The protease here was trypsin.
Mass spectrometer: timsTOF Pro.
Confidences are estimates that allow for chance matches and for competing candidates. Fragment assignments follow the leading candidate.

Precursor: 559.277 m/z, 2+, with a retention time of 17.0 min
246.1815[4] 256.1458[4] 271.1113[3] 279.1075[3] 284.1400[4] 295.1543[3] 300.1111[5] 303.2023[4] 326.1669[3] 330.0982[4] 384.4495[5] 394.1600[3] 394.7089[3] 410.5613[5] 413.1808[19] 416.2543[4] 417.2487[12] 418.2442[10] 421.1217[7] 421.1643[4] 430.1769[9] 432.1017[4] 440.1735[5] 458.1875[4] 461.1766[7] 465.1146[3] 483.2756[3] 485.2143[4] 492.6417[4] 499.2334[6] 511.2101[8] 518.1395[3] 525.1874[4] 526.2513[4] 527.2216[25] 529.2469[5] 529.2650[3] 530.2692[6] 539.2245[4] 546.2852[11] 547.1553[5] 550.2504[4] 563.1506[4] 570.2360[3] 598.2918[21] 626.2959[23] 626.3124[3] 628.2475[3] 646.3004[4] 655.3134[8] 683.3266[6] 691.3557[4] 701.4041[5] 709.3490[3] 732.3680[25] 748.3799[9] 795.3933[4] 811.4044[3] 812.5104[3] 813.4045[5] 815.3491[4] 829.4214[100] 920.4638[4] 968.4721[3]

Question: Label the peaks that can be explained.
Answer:
y3 303.20
y4 417.25
y5 546.29
y6 732.37
y7 829.42
b6 815.35
y5-NH3 529.27
y7-H2O 811.40
PWE internal 413.18
PWEN internal 527.22
PWENV internal 626.30

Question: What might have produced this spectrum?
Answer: C[+57.0215]KPWENVGK
Conf.: very strong, 98%
Alternatives: none in contention

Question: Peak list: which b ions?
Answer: b6.